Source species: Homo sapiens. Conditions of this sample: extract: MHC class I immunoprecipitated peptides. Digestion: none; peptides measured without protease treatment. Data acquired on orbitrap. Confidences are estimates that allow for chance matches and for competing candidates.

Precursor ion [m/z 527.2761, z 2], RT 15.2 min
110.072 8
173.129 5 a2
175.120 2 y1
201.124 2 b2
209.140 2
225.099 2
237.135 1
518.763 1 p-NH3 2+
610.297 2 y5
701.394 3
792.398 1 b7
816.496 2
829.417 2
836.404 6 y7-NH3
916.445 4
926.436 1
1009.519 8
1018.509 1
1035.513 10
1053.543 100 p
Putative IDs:
- TVSRAYNSR (very likely)
Mods: none
Chemical formula: C43H72N16O15
Precursor error: +1.3 ppm
Explained intensity: 72%
Backbone bonds with an ion: 4 of 8
Protein: Mitochondrial import inner membrane translocase subunit Tim13 (TIMM13, Q9Y5L4)